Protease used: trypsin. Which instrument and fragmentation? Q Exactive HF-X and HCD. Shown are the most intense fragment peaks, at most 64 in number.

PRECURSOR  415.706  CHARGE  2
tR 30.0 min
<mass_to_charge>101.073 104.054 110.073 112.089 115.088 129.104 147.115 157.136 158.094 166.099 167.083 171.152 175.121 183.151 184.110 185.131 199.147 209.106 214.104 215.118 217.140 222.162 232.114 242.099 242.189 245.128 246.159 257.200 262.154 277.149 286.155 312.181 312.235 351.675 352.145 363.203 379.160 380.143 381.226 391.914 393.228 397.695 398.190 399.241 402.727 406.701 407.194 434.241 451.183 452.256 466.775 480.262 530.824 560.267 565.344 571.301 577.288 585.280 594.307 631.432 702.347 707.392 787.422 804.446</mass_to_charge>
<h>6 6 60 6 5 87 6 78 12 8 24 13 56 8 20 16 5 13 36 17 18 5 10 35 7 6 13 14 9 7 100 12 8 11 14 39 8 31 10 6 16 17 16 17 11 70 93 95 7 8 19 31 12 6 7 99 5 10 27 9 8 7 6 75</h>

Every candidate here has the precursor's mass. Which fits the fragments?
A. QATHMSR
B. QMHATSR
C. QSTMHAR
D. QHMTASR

The answer is QMHATSR, option B. The b and y ions that match come to 4 for A, 8 for B, 4 for C and 5 for D.

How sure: 99%
Peaks accounted for: y5^2 (286.16) | y5 (571.30) | y4 (434.24) | precursor-NH3^2 (407.19) | precursor-H2O^2 (406.70) | imm. H (110.07) | y1 (175.12) | y3 (363.20) | b2-H2O (242.10) | b3-NH3 (380.14) | internal HA (209.11) | y1-NH3 (158.09) | y6^2 (351.68) | a2 (232.11) | y2 (262.15) | b3-H2O (379.16) | y6 (702.35) | b4-NH3 (451.18) | y5-H2O^2 (277.15) | a1 (101.07) | imm. M (104.05) | imm. R-NH3 (112.09) | y2-NH3 (245.13)